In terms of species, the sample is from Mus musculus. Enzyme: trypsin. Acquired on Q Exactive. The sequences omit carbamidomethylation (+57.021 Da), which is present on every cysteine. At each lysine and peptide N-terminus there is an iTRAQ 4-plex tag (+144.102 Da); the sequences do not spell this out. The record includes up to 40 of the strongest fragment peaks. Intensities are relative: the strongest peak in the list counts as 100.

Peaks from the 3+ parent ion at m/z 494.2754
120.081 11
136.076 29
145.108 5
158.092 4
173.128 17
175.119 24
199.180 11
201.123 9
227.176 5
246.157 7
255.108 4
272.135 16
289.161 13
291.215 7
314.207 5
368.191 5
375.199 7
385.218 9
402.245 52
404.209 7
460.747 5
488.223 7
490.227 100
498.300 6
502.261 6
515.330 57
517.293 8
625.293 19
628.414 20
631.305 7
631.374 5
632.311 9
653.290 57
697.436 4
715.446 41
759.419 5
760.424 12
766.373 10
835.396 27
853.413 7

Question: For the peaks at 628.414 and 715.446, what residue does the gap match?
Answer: For a gap of 87.032, the match is serine (S), with residue mass 87.032.

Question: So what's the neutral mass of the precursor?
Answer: The neutral mass is 1479.804 Da, from (m/z − 1.00728) × 3.

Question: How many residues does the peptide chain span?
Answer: Residues: 11.

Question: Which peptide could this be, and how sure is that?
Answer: TEDYLSLILNR
Confidence in the match: 99%

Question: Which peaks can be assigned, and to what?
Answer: 136.076 -> imm. Y, 145.108 -> cleaved tag, 158.092 -> y1-NH3, 173.128 -> int. LS-CO, 175.119 -> y1, 199.180 -> int. LI-CO, 201.123 -> int. LS, 227.176 -> int. LI, 246.157 -> b1, 272.135 -> y2-NH3, 289.161 -> y2, 314.207 -> int. LSL, 375.199 -> b2, 385.218 -> y3-NH3, 402.245 -> y3, 490.227 -> b3, 498.300 -> y4-NH3, 515.330 -> y4, 625.293 -> a4, 628.414 -> y5, 653.290 -> b4, 697.436 -> y6-H2O, 715.446 -> y6, 766.373 -> b5, 835.396 -> b6-H2O, 853.413 -> b6

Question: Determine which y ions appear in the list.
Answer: y1, y2, y3, y4, y5 and y6.